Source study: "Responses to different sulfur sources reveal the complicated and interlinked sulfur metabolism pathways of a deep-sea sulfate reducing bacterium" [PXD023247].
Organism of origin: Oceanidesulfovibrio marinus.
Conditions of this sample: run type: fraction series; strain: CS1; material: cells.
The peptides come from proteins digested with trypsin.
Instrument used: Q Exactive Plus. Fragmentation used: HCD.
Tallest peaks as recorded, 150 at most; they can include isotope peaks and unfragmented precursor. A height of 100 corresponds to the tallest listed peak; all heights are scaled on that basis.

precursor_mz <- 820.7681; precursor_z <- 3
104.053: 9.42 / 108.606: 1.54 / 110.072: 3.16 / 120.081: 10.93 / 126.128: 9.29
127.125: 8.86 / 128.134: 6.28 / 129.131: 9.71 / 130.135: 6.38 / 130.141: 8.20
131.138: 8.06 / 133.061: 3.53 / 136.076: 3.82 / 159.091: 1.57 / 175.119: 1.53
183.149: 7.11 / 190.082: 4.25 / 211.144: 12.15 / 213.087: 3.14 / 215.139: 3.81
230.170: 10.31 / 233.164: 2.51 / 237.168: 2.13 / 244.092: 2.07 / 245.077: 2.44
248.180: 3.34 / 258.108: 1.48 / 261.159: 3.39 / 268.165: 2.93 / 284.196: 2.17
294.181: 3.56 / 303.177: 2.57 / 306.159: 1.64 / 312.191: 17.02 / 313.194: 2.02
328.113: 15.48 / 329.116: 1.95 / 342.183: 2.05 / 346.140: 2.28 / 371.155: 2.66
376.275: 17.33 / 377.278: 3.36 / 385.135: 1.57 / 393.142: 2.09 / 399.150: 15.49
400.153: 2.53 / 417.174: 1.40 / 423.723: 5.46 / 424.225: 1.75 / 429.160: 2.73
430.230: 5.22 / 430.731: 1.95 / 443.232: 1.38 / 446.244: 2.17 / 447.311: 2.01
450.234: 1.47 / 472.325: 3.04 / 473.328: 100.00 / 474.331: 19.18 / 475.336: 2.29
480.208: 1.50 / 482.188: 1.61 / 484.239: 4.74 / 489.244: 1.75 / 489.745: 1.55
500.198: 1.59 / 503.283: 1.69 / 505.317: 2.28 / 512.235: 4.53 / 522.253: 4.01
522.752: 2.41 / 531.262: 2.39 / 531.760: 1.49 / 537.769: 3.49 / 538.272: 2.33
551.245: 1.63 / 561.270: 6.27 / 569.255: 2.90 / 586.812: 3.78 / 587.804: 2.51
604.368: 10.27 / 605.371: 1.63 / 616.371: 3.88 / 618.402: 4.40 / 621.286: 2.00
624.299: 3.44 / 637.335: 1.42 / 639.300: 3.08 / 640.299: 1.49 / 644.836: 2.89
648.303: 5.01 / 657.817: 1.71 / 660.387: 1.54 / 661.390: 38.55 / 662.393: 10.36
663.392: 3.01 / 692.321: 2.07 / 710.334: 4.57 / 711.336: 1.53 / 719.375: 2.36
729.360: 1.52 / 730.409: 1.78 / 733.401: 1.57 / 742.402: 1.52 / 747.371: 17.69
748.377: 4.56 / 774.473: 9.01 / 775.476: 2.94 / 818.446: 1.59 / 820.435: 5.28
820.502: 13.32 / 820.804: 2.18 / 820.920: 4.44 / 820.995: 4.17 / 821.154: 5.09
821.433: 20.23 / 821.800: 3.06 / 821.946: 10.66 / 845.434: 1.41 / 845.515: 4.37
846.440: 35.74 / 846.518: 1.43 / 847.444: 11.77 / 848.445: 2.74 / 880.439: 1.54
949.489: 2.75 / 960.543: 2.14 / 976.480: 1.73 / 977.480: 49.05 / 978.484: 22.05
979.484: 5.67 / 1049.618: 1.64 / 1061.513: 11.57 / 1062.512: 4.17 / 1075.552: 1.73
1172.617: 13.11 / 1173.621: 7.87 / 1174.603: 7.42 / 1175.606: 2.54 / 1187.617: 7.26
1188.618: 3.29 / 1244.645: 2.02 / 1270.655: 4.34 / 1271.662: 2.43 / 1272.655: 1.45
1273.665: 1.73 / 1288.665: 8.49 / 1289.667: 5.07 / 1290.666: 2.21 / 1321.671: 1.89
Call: (+229.16)-TDDSVVMPLTPDDALGMPK(+229.16) - high, 99%
Chemical formula: C101[13C]8H180N22[15N]2O35S2 | Error: +5.3 ppm | Cleavages seen: 15 of 18 | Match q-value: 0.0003 | Taxon: Oceanidesulfovibrio marinus | Order not shown by the fragments: T1-D2, P8-L9, P11-D12
Annotation:
104.053: imm M
126.128: tag reporter
127.125: tag reporter
128.134: tag reporter
129.131: tag reporter
130.135: tag reporter
130.141: tag reporter
131.138: tag reporter
183.149: internal PL-CO
211.144: internal PL
213.087: internal PD
215.139: internal LT
230.170: intact tag
237.168: y2++
294.181: internal PLT-H2O
312.191: internal PLT
313.194: internal PLT 13C
328.113: internal PDD
329.116: internal PDD 13C
342.183: internal MPL
376.275: y1
377.278: y1 13C
399.150: internal PDDA
400.153: internal PDDA 13C
429.160: internal TPDD
443.232: internal MPLT
446.244: b2
473.328: y2
474.331: y2 13C
475.336: y2 13C2
512.235: internal PDDAL
561.270: b3
569.255: internal PDDALG
586.812: y9++
604.368: y3
605.371: y3 13C
637.335: y10++
639.300: internal PLTPDD
640.299: internal PLTPDD 13C
648.303: b4
661.390: y4
662.393: y4 13C
663.392: y4 13C2
719.375: a5
729.360: b5-H2O
733.401: y12-H2O++
742.402: y12++
747.371: b5
748.377: b5 13C
774.473: y5
775.476: y5 13C
818.446: a6
845.515: y6
846.440: b6
846.518: y6 13C
847.444: b6 13C
848.445: b6 13C2
949.489: a7
960.543: y7
977.480: b7
978.484: b7 13C
979.484: b7 13C2
1172.617: y9
1173.621: y9 13C
1187.617: b9
1188.618: b9 13C
1270.655: b10-H2O
1271.662: b10-H2O 13C
1272.655: b10-H2O 13C2
1273.665: y10
1288.665: b10
1289.667: b10 13C
1290.666: b10 13C2